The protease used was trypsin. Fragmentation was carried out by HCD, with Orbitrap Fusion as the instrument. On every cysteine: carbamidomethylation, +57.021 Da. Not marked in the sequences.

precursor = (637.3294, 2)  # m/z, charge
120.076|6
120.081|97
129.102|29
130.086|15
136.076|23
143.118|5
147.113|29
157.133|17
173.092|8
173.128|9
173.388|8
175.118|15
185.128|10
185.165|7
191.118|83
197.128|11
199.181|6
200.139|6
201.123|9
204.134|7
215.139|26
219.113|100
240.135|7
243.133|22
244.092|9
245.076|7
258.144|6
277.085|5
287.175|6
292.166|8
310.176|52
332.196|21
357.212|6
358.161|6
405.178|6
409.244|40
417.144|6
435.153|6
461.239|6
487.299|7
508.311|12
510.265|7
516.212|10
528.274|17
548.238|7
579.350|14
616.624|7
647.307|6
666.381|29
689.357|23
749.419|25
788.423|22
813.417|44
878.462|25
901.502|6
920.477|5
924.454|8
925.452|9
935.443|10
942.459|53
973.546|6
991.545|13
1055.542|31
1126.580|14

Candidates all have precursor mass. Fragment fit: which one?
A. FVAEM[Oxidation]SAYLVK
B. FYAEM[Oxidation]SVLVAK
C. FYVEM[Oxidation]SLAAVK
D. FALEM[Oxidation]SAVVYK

D, that is, FALEM[Oxidation]SAVVYK. b and y ions matched: 2 for A, 2 for B, 2 for C and 14 for D.

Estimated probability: 99%
Fragment assignments:
219.113  b2
120.081  immonium F
191.118  a2
942.459  y8
310.176  y2
813.417  y7
409.244  y3
1055.542  y9
129.102  y1-H2O
147.113  y1
666.381  y6
215.139  LE-CO internal
749.419  y7-CH4SO
878.462  y8-CH4SO
136.076  immonium Y
243.133  LE internal
332.196  b3
528.274  y9++
157.133  AL-CO internal
130.086  y1-NH3
1126.580  y10
579.350  y5
991.545  y9-CH4SO
508.311  y4
185.128  AL internal
925.452  y8-H2O iso1
924.454  y8-H2O
292.166  y2-H2O
240.135  SAV-H2O internal
258.144  SAV internal
405.178  M[Oxidation]SAV internal
461.239  b4
357.212  SAVV internal
435.153  EM[Oxidation]SA internal
277.085  EM[Oxidation] internal